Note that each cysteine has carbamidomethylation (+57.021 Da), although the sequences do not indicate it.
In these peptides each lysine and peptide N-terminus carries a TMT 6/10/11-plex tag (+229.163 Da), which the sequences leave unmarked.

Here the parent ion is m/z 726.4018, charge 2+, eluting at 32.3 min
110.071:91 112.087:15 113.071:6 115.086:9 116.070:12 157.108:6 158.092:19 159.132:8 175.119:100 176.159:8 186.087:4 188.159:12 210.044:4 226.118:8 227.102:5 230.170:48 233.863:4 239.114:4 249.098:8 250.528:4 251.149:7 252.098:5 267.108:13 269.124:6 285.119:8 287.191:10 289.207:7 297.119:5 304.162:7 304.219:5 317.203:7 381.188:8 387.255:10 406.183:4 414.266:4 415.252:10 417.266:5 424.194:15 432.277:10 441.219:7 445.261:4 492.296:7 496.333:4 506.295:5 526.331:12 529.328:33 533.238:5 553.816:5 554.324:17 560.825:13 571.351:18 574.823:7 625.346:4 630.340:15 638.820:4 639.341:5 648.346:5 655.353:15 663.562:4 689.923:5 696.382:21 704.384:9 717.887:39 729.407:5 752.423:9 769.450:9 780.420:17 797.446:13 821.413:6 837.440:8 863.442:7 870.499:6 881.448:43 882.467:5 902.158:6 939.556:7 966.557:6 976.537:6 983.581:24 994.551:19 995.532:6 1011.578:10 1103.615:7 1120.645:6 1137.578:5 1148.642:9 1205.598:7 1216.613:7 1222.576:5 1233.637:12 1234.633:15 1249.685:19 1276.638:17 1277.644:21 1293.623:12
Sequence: GQRPETLHER 99%
Modifications: only the fixed ones | Calculated mass: 1450.7844 Da | Cleavages seen: 7 of 9 | Source protein: Sigma intracellular receptor 2 (TMEM97, Q5BJF2) | Position in protein: 131-140 | Taxon: Homo sapiens
What each peak is:
m/z 110.071: H immonium
m/z 112.087: R-NH3 immonium
m/z 157.108: y1-H2O
m/z 158.092: y1-NH3
m/z 175.119: y1
m/z 227.102: internal PE
m/z 230.170: intact tag
m/z 239.114: internal HE-CO
m/z 249.098: internal HE-H2O
m/z 251.149: internal LH
m/z 267.108: internal HE
m/z 287.191: b1
m/z 304.162: y2
m/z 387.255: a2
m/z 415.252: b2
m/z 424.194: y3-NH3
m/z 441.219: y3
m/z 506.295: b7^2
m/z 554.324: b3-NH3
m/z 571.351: b3
m/z 574.823: b8^2
m/z 630.340: b9-H2O^2
m/z 639.341: b9^2
m/z 655.353: y5
m/z 717.887: prec-NH3^2
m/z 769.450: a5
m/z 780.420: b5-NH3
m/z 797.446: b5
m/z 863.442: y7-H2O
m/z 881.448: y7
m/z 983.581: a7
m/z 994.551: b7-NH3
m/z 1011.578: b7
m/z 1120.645: a8
m/z 1148.642: b8

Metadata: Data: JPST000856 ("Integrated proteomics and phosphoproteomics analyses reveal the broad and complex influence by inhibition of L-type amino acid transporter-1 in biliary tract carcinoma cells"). The sample material stems from Homo sapiens. Recorded for this sample: strain: KKU-100; material: biliary tract cancer cells; extract: whole proteome. Digest: trypsin. Instrument: Q Exactive.